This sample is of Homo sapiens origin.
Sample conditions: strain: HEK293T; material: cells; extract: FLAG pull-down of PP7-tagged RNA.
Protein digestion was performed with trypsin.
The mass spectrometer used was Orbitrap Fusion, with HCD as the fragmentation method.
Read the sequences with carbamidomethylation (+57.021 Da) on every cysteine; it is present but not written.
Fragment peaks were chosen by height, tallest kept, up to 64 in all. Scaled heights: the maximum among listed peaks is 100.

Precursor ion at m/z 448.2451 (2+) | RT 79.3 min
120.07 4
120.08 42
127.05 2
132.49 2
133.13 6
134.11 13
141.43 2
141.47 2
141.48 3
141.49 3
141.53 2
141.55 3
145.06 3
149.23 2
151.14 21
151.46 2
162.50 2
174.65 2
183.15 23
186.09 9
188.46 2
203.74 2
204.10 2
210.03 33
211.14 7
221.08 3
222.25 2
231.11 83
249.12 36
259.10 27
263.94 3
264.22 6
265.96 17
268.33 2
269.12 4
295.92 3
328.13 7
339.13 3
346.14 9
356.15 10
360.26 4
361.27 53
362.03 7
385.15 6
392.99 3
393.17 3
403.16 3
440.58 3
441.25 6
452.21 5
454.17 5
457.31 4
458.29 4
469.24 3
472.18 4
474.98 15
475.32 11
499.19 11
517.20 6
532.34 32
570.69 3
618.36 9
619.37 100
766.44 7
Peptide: EFSGNPIK(+4) (prob. 0.99)
Modifications: a SILAC label on K8; Calculated monoisotopic mass: 894.4749 Da; Error: +0.8 ppm; Intensity explained: 60%; Neutral mass: 894.476 Da; Order not shown by the fragments: none
Explained peaks: 120.08 (immonium F); 127.05 (int. SG-H2O); 133.13 (y1-H2O); 134.11 (y1-NH3); 145.06 (int. SG); 151.14 (y1); 183.15 (int. PI-CO); 211.14 (int. PI); 249.12 (a2); 259.10 (b2-H2O); 264.22 (y2); 269.12 (int. GNP); 346.14 (b3-H2O); 356.15 (int. SGNP); 361.27 (y3); 403.16 (b4-H2O); 457.31 (y4-H2O); 458.29 (y4-NH3); 475.32 (y4); 517.20 (b5-H2O); 532.34 (y5); 619.37 (y6); 766.44 (y7)